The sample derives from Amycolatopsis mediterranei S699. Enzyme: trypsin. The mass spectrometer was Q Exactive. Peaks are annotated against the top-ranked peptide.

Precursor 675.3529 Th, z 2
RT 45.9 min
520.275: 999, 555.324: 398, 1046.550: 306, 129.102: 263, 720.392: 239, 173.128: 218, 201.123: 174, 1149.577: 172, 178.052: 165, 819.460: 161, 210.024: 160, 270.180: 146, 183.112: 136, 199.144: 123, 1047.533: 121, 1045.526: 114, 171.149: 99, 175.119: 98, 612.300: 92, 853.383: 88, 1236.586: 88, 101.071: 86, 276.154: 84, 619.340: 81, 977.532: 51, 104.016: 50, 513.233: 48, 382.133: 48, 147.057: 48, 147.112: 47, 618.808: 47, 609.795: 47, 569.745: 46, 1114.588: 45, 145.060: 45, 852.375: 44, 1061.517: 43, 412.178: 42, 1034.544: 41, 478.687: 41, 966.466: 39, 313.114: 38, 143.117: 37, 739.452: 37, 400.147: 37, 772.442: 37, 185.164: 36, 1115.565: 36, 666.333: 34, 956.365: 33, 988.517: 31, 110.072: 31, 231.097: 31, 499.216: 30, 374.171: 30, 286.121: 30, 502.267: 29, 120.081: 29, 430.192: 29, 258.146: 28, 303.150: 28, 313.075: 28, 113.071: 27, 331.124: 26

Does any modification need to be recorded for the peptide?
No.

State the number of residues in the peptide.
Peptide length = 13 residues.

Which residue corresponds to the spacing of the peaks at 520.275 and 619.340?
Here the gap is 99.065, a match for valine (V) with its residue mass of 99.068.

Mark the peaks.
147.112: y1
276.154: y2
520.275: y4
619.340: y5
720.392: y6
819.460: y7
977.532: y9
1034.544: y10
1149.577: y11
618.808: y12 2+
201.123: b2
430.192: b5
129.102: y1-H2O
258.146: y2-H2O
502.267: y4-H2O
183.112: b2-H2O
412.178: b5-H2O
513.233: b6-H2O
612.300: b7-H2O
173.128: a2
331.124: int DGGT
374.171: int PFE
120.081: immonium F

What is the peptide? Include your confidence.
LSDGGTVTVPFEK, confident, 99%

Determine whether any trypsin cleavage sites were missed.
The peptide contains none.

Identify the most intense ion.
m/z 520.275 represents y4, namely the last 4 residues (PFEK), charge 1+.